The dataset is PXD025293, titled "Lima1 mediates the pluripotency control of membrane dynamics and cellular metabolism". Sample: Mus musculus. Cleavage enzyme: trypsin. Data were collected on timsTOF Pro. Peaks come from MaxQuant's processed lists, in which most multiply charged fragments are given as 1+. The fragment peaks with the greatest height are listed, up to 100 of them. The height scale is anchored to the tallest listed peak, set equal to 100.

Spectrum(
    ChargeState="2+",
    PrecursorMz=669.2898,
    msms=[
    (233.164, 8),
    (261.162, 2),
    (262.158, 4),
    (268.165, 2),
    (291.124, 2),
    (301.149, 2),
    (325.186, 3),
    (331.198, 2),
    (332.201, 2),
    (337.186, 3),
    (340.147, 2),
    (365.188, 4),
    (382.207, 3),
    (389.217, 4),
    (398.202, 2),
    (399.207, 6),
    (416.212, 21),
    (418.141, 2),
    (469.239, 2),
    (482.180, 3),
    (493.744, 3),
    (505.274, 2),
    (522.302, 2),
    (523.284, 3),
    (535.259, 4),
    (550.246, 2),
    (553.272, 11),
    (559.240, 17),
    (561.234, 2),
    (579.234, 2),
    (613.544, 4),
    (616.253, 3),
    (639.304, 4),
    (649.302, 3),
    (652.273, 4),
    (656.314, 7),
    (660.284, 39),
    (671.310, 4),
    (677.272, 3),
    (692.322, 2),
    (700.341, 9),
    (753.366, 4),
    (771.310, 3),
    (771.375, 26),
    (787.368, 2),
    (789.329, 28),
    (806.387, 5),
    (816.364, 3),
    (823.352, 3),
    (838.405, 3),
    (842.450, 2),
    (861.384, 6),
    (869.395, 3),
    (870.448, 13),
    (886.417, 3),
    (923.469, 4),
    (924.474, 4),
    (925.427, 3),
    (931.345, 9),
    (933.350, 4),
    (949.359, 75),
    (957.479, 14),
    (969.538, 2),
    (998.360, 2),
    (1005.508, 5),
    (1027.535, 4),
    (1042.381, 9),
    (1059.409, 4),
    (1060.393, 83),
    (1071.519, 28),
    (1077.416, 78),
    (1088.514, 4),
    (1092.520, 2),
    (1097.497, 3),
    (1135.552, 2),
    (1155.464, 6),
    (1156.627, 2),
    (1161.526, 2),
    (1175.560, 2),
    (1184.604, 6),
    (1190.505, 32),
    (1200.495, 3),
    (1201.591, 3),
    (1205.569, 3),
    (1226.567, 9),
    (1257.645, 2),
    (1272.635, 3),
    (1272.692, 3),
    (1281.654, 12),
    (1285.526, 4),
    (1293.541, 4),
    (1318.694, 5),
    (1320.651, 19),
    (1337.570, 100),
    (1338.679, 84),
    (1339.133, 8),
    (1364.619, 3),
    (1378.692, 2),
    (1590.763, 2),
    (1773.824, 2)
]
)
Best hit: FLQC(cam)ETC(cam)HSR [0.99]
Modifications: carbamidomethylation on C4 and carbamidomethylation on C7
Backbone bonds with an ion: 7 of 9
Protein's organism: Mus musculus
Measured neutral mass: 1336.565 Da
Peptide ends: one end was not made by the enzyme
Fragment ions:
399.207	y3
559.240	y4
660.284	y5
789.329	y6
949.359	y7
1077.416	y8
1190.505	y9
261.162	b2
389.217	b3
771.310	y6-H2O
931.345	y7-H2O
1060.393	y8-NH3
1059.409	b8-NH3
233.164	a2
1337.570	precursor
418.141	QC(cam)E internal